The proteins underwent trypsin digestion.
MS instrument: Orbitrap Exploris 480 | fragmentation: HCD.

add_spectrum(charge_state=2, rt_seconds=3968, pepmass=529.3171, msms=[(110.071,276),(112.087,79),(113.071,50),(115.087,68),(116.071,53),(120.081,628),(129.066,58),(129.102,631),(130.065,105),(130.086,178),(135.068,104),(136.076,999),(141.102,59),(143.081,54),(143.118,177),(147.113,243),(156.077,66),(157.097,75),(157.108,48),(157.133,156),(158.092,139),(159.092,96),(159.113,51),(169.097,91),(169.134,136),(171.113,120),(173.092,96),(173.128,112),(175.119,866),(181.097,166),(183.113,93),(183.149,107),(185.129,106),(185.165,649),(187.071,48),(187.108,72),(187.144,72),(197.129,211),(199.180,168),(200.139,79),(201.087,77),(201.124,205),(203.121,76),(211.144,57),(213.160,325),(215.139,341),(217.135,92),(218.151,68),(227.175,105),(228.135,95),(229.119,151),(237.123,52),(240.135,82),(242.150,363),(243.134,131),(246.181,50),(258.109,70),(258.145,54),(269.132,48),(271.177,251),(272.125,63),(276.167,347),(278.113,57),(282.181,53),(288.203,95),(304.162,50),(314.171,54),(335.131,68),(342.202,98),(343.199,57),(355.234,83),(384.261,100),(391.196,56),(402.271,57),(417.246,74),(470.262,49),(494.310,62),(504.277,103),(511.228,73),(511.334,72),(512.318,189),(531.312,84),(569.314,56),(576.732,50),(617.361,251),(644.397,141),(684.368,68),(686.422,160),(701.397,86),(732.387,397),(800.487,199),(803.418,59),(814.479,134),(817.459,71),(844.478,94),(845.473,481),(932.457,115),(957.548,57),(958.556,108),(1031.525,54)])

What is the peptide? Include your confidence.
VLLDLIDTR
Chance of being right: 0.99

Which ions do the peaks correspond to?
R-NH3 immonium (112.087), y1-H2O (157.108), y1-NH3 (158.092), y1 (175.119), a2 (185.165), b2 (213.160), y2 (276.167), int(LLD) (342.202), y3 (391.196), y4 (504.277), y5 (617.361), y6 (732.387), y7 (845.473), y8 (958.556)